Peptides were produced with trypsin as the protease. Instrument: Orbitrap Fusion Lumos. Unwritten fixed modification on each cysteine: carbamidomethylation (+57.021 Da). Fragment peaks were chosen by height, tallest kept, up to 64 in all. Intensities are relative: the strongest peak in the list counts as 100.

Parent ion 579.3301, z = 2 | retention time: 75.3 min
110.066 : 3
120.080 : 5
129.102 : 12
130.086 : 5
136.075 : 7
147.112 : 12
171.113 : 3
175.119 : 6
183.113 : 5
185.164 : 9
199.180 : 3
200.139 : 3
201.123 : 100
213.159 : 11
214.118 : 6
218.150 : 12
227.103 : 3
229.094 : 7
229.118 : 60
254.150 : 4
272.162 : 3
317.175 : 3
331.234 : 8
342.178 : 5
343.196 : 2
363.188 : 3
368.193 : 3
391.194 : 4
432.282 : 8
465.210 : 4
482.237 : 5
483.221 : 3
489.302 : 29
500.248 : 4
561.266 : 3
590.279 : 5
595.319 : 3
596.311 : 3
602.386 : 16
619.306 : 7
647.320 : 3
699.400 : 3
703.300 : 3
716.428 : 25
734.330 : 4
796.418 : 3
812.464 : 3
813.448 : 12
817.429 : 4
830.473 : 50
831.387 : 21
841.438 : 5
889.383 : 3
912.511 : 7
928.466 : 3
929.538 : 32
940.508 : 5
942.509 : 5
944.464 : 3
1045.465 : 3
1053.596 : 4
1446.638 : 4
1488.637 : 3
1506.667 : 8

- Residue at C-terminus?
  It is lysine (K).

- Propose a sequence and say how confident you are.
  DLVNNLGTIAK
Match probability: 99%
Other candidates: nothing close

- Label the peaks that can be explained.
  147.112 y1+
218.150 y2+
331.234 y3+
432.282 y4+
489.302 y5+
602.386 y6+
716.428 y7+
830.473 y8+
929.538 y9+
229.118 b2+
940.508 b9+
129.102 y1-H2O+
130.086 y1-NH3+
200.139 y2-H2O+
699.400 y7-NH3+
812.464 y8-H2O+
813.448 y8-NH3+
912.511 y9-NH3+
201.123 a2+
171.113 internal LG
185.164 internal LV-CO
213.159 internal LV
214.118 internal VN
229.094 internal NN
254.150 internal LGT-H2O
272.162 internal LGT
342.178 internal NNL
343.196 internal GTIA

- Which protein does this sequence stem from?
  Heat shock protein 83 (g.21321, A0A1B6GQM9, Cuerna arida), residues 161 to 171; it is shared, with other genes numbering 3.

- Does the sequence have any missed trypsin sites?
  Zero missed sites.